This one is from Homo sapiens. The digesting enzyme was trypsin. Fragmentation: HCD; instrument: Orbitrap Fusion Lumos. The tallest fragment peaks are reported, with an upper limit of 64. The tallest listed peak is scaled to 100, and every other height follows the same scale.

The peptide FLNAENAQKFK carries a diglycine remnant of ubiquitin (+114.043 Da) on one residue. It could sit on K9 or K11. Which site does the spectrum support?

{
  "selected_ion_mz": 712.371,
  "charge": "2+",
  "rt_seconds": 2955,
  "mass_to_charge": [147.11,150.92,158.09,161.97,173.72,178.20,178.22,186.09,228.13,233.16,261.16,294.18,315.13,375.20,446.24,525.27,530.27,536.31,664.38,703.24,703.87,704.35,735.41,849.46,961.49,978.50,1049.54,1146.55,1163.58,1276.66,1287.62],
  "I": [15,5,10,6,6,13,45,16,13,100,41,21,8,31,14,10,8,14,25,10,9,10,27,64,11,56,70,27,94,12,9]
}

A modification at K9 accounts for y1 at 147.11 and y2 at 294.18, whereas one at K11 does not. Result: site K9, FLNAENAQK[GG]FK.

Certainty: secure, 99%
Annotated peaks: 233.16 a2; 1163.58 y9; 1049.54 y8; 849.46 y6; 978.50 y7; 261.16 b2; 375.20 b3; 735.41 y5; 1146.55 y9-NH3; 664.38 y4; 294.18 y2; 186.09 internal-NA; 147.11 y1; 536.31 y3; 446.24 b4; 228.13 internal-LN; 1276.66 y10; 961.49 y7-NH3; 158.09 internal-NA-CO; 525.27 y8++; 703.87 precursor-NH3++; 315.13 internal-NAE